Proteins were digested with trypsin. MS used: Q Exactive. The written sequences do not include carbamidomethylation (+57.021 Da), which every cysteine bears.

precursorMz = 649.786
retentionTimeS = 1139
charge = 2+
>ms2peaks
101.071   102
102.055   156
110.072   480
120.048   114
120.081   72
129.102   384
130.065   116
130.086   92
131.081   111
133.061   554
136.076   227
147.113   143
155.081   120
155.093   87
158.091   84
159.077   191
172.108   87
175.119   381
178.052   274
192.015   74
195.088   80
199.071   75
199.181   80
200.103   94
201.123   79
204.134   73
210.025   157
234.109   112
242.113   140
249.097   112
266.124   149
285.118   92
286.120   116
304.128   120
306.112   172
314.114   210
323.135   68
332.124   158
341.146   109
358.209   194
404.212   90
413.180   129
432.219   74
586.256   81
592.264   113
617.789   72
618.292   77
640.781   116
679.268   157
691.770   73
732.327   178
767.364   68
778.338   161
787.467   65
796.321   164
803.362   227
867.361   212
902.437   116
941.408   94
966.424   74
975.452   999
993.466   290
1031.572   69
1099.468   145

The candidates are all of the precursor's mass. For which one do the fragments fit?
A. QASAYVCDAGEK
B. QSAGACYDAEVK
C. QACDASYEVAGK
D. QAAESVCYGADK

Select A (QASAYVCDAGEK). How many b and y ions does each candidate match? 7 for A, 1 for B, 4 for C and 3 for D.

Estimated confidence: 99%
Fragment matches: 147.113 (y1); 404.212 (y4); 679.268 (y6); 778.338 (y7); 941.408 (y8); 1099.468 (y10); 200.103 (b2); 129.102 (y1-H2O); 130.086 (y1-NH3); 341.146 (b4-NH3); 101.071 (a1); 172.108 (a2); 640.781 (p-H2O^2+); 102.055 (Imm-E); 136.076 (Imm-Y)